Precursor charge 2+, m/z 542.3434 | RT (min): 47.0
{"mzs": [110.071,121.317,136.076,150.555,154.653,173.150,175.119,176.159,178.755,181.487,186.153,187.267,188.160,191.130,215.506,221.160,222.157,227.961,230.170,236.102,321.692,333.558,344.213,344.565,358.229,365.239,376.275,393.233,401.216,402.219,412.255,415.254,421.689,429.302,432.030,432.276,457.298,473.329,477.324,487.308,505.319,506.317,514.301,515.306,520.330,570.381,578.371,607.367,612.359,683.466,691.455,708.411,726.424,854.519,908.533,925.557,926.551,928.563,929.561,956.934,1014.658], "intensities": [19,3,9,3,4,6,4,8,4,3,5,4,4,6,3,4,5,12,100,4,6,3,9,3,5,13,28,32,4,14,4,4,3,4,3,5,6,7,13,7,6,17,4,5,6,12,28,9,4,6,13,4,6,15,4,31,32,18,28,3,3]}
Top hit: [TMT6plex]-QVLLPER
ID confidence: low, 55%
Alternatives: [TMT6plex]-QVLIPER - very low, 35%
The sequence fits with Ile and with Leu.
Peak identities for the first candidate: 175.119 is y1, 230.170 is tag ion, 358.229 is b1, 401.216 is y3, 429.302 is a2, 457.298 is b2, 514.301 is y4, 570.381 is b3, 683.466 is b4

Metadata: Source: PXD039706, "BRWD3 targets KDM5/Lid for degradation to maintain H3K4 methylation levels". Source species: Drosophila melanogaster. The study asks how the Cul4-DDB1 substrate receptor BRWD3 controls H3K4 methylation in Drosophila. Anti-HA immunoprecipitates from embryos expressing BRWD3-HA and from Oregon-R control embryos (three biological replicates each) were TMT-labelled, pooled and analysed together to find BRWD3 interactors. Experimental condition: material: embryos; time: 18-24 h after egg laying; extract: anti-HA immunoprecipitation; mixed conditions: BRWD3-HA IP and Oregon-R control IP, 3 replicates each. Cleavage enzyme: trypsin. MS/MS on Orbitrap Fusion, fragmentation by HCD.